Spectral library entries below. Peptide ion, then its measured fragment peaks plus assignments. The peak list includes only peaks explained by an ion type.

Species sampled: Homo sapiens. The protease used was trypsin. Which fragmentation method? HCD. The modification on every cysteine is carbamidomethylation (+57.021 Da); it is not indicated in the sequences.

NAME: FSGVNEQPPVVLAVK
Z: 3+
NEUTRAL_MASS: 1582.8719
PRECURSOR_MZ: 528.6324
- 120.081/100 imm. F
- 129.103/47 y1-H2O
- 130.087/24 y1-NH3
- 147.113/37 y1
- 207.114/16 a2
- 235.108/15 b2
- 246.182/11 y2
- 274.119/16 b3-H2O
- 284.196/8 int. VLA
- 292.130/15 b3
- 294.181/11 int. PPV
- 296.197/18 int. PVV
- 317.219/11 y3
- 363.204/23 a4
- 372.152/10 int. NEQ
- 391.200/13 b4
- 393.251/23 int. PPVV
- 409.280/8 int. PVVL
- 430.304/14 y4
- 480.319/17 int. PVVLA
- 505.241/15 b5
- 506.335/10 int. PPVVL
- 577.372/20 int. PPVVLA
- 628.436/10 y6
- 634.286/11 b6
- 725.493/52 y7
- 822.547/66 y8
END
Confidence: secure, 99%

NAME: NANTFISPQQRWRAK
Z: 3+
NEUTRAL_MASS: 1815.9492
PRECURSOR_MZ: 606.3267
- 120.081/11 imm. F
- 129.102/18 y1-H2O
- 130.086/13 y1-NH3
- 147.113/19 y1
- 158.092/40 a2
- 186.087/36 b2
- 218.151/12 y2
- 221.129/5 int. TF-CO
- 249.123/5 int. TF
- 261.158/5 int. FI
- 300.130/10 b3
- 401.180/11 b4
- 486.779/5 y7^2+
- 578.822/39 y9^2+
- 635.361/64 y10^2+
- 708.898/59 y11^2+
- 759.421/54 y12^2+
- 807.437/9 y13-H2O^2+
- 807.933/37 y13-NH3^2+
- 816.440/100 y13^2+
- 843.445/9 y14-NH3^2+
- 851.963/13 y14^2+
END
Confidence: probable, 90%

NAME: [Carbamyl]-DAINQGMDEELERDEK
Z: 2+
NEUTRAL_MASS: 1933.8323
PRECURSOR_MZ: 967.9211
- 147.112/16 y1
- 159.040/8 b1
- 202.082/8 a2
- 212.065/6 b2-H2O
- 228.134/17 int. IN
- 230.077/100 b2
- 243.108/21 int. NQ
- 258.144/23 y2-H2O
- 276.156/20 y2
- 315.166/25 a3
- 325.152/5 b3-H2O
- 343.161/38 b3
- 547.285/21 y4
- 625.255/5 b6-NH3
- 642.278/14 b6
- 676.315/13 y5
- 771.401/5 y6-H2O
- 789.414/16 y6
- 796.845/7 y13^2+
- 918.445/9 y7
- 1029.492/8 y8-H2O
- 1047.499/41 y8
- 1162.521/29 y9
- 1293.560/18 y10
- 1333.561/13 y11-NH3
- 1350.583/68 y11
- 1461.616/22 y12-NH3
- 1575.652/19 y13-NH3
- 1592.690/45 y13
END
Confidence: secure, 99%

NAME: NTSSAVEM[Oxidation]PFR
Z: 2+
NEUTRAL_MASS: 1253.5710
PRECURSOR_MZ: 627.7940
- 120.081/17 imm. F
- 131.082/7 int. SA-CO
- 158.093/10 y1-NH3
- 159.077/8 int. SA
- 175.119/73 y1
- 188.103/57 a2
- 198.089/8 b2-H2O
- 199.072/38 b2-NH3
- 216.099/100 b2
- 285.123/7 b3-H2O
- 402.218/14 y3-NH3
- 419.239/65 y3
- 443.188/11 b5-H2O
- 502.281/52 y4-CH4SO
- 566.279/35 y4
- 631.324/40 y5-CH4SO
- 695.318/63 y5
- 730.391/67 y6-CH4SO
- 794.390/39 y6
- 801.429/44 y7-CH4SO
- 865.429/18 y7
- 888.466/65 y8-CH4SO
- 952.461/34 y8
- 975.493/93 y9-CH4SO
- 1039.488/47 y9
END
Confidence: secure, 99%